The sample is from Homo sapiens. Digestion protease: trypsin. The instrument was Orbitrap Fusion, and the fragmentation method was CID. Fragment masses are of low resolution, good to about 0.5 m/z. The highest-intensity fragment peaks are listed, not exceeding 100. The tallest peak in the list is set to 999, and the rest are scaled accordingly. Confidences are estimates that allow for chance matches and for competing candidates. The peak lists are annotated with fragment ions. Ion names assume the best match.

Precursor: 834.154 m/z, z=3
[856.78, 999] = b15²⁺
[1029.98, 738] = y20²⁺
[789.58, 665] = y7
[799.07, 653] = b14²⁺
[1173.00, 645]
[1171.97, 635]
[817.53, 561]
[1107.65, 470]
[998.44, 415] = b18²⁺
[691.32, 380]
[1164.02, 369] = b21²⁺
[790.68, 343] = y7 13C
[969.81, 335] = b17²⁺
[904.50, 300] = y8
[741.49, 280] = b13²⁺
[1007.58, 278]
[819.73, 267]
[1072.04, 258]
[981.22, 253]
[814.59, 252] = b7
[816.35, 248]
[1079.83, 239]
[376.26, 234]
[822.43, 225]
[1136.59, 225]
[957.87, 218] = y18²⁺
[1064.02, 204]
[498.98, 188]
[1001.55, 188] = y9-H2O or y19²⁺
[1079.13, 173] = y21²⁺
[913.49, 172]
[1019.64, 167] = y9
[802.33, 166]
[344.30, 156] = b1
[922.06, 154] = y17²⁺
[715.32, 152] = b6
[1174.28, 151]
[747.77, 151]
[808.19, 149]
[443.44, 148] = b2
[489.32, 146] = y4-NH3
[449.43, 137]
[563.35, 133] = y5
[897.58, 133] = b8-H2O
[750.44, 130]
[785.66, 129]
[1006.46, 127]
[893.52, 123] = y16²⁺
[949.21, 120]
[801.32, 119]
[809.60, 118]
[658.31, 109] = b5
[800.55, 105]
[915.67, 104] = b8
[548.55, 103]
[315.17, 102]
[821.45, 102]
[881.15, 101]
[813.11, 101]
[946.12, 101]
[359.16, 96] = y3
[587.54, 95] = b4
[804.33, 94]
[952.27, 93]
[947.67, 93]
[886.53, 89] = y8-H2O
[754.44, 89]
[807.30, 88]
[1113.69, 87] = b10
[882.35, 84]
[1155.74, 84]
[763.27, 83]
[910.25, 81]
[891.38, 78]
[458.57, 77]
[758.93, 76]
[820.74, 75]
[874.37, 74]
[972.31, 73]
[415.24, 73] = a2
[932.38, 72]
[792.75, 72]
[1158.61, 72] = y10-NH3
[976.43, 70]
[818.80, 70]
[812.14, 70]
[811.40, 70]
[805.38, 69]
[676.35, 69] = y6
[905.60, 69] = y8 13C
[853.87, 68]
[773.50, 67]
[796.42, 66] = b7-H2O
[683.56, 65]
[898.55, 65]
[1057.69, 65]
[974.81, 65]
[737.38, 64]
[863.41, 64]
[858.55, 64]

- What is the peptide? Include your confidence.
  (+229.16)-NVGSAGVTVVIVRDDLLGFALR (confidence 0.99)

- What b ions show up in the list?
  b1, b2, b4, b5, b6, b7, b8, b10, b13, b14, b15, b17, b18 and b21.